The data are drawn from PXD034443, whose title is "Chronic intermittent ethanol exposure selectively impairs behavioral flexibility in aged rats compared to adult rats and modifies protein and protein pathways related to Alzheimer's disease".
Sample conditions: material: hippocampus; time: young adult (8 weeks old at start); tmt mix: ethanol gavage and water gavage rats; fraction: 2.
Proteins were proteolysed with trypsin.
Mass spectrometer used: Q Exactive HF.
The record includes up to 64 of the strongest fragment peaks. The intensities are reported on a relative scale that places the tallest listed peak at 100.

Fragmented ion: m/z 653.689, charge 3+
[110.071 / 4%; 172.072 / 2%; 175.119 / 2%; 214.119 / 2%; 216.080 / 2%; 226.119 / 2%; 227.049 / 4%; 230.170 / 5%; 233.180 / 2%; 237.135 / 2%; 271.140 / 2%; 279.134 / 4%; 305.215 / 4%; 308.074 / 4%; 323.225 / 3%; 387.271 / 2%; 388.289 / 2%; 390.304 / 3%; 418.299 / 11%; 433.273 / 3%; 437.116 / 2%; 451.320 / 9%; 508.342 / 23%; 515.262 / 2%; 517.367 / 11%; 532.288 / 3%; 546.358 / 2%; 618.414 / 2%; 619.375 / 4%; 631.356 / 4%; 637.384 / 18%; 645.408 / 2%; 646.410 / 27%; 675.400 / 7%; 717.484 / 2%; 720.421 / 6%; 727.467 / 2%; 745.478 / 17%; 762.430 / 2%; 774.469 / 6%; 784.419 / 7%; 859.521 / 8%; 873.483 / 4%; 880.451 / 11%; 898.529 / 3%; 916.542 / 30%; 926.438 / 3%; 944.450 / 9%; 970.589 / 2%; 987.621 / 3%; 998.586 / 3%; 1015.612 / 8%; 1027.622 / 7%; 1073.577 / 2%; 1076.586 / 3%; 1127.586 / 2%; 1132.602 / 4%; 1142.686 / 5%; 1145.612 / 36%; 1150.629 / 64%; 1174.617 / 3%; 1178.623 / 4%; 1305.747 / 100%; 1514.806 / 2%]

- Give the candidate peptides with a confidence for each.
  #1 [TMTpro]-IVEVNGVC[Carbamidomethyl]M[Oxidation]EGK[TMTpro] (confidence 99%)

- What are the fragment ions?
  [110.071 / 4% ?; 172.072 / 2% ?; 175.119 / 2% ?; 214.119 / 2% ?; 216.080 / 2% ?; 226.119 / 2% ?; 227.049 / 4% ?; 230.170 / 5% ?; 233.180 / 2% ?; 237.135 / 2% ?; 271.140 / 2% internal-VNG; 279.134 / 4% ?; 305.215 / 4% whole tag; 308.074 / 4% ?; 323.225 / 3% ?; 387.271 / 2% ?; 388.289 / 2% ?; 390.304 / 3% a_1; 418.299 / 11% b_1; 433.273 / 3% ?; 437.116 / 2% internal-C[Carbamidomethyl]M[Oxidation]E; 451.320 / 9% y_1; 508.342 / 23% y_2; 515.262 / 2% ?; 517.367 / 11% b_2; 532.288 / 3% ?; 546.358 / 2% ?; 618.414 / 2% a_3; 619.375 / 4% y_3-H2O; 631.356 / 4% ?; 637.384 / 18% y_3; 645.408 / 2% ?; 646.410 / 27% b_3; 675.400 / 7% ?; 717.484 / 2% a_4; 720.421 / 6% y_4-CH4SO; 727.467 / 2% b_4-H2O; 745.478 / 17% b_4; 762.430 / 2% ?; 774.469 / 6% ?; 784.419 / 7% y_4; 859.521 / 8% b_5; 873.483 / 4% ?; 880.451 / 11% y_5-CH4SO; 898.529 / 3% b_6-H2O; 916.542 / 30% b_6; 926.438 / 3% y_5-H2O; 944.450 / 9% y_5; 970.589 / 2% ?; 987.621 / 3% a_7; 998.586 / 3% b_7-NH3; 1015.612 / 8% b_7; 1027.622 / 7% ?; 1073.577 / 2% ?; 1076.586 / 3% ?; 1127.586 / 2% ?; 1132.602 / 4% ?; 1142.686 / 5% ?; 1145.612 / 36% ?; 1150.629 / 64% ?; 1174.617 / 3% ?; 1178.623 / 4% ?; 1305.747 / 100% ?; 1514.806 / 2% ?]

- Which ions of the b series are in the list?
  b1, b2, b3, b4, b5, b6 and b7.

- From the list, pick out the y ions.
  y1, y2, y3, y4 and y5.